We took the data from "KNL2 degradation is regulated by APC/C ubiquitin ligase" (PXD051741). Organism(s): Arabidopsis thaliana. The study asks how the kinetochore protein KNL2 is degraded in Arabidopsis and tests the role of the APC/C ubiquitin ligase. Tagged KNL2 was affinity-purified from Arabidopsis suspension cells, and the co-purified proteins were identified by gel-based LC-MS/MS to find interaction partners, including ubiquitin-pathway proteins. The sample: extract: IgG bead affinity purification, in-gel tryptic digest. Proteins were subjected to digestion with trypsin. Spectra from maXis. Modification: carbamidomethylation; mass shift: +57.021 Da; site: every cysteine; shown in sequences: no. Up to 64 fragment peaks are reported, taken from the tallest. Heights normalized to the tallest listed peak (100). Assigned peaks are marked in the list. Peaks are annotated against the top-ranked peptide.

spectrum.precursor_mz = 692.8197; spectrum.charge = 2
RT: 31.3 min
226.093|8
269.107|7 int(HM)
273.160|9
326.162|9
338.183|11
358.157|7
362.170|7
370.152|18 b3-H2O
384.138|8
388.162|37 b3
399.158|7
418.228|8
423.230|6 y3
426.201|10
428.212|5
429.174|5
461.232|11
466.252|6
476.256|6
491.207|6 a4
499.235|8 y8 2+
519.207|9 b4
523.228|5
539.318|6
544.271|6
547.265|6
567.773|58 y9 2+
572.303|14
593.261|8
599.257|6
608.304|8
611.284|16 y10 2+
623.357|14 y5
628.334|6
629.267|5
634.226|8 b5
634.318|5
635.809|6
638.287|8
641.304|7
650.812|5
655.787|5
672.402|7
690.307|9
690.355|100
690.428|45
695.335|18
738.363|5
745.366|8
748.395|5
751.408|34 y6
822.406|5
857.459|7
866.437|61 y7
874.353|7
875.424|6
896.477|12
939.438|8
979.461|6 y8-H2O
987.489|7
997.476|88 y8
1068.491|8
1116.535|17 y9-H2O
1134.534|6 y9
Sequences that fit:
* YSHMDQSLFTR | very strong
Modifications: none
Theoretical neutral mass: 1383.6241 Da
Intensity explained: 45%
Bonds covered: 7 of 10
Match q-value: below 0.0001
Precursor neutral mass: 1383.625 Da